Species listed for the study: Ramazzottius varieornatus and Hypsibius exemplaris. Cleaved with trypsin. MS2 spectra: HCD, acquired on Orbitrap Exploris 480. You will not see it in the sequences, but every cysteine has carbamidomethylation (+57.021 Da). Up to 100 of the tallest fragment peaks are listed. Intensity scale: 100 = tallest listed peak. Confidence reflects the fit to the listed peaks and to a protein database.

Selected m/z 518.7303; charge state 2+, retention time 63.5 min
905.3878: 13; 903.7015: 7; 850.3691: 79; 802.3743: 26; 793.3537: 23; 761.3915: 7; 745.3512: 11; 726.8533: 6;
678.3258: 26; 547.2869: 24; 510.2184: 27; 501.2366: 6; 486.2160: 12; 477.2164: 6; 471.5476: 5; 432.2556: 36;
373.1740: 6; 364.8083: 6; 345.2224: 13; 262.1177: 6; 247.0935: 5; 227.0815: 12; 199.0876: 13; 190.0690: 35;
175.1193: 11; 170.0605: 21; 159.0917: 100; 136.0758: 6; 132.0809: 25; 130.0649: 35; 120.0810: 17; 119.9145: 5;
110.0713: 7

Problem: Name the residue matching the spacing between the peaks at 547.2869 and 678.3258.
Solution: Delta = 131.0389; match: methionine (M) (residue mass 131.0405).

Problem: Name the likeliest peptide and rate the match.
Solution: WGDMDSGLR (99%)

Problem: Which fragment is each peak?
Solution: W immonium at 159.0917 | y1 at 175.1193 | y3 at 345.2224 | internal DSGL at 373.1740 | y4 at 432.2556 | parent-NH3^2+ at 510.2184 | y5 at 547.2869 | y6 at 678.3258 | y7 at 793.3537 | y8 at 850.3691

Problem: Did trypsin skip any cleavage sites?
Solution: No missed cleavages.